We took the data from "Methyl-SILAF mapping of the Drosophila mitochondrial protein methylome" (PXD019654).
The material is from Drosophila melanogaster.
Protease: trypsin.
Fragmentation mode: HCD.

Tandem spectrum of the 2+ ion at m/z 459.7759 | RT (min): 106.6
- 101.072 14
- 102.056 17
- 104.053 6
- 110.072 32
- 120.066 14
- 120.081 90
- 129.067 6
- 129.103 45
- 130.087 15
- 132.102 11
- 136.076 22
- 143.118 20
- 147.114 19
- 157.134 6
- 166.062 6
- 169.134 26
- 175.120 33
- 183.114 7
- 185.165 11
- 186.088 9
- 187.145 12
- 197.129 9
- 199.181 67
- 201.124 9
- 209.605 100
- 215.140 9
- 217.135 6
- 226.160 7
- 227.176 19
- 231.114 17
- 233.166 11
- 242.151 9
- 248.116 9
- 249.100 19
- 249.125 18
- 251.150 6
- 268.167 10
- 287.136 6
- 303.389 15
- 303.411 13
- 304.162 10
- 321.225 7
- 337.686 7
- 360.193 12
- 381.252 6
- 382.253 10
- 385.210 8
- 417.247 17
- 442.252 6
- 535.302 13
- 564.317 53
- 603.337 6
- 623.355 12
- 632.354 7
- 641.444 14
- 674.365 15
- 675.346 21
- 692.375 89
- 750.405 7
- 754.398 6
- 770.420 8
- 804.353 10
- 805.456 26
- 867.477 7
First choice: LLQFLER (firm)
Chemical formula: C43H71N11O11
Precursor mass error: +4.1 ppm
Source protein: Mitochondrial ribonuclease P catalytic subunit (mldr, Q9W413)
Protein positions: 251-257
Protein's organism: Drosophila melanogaster
Peak annotations: 101.07 imm(Q) | 102.06 imm(E) | 120.08 imm(F) | 175.12 y1 | 199.18 a2 | 227.18 b2 | 287.14 y2-17 | 304.16 y2 | 337.69 y5-18(2+) | 417.25 y3 | 564.32 y4 | 674.37 y5-18 | 675.35 y5-17 | 692.38 y5 | 805.46 y6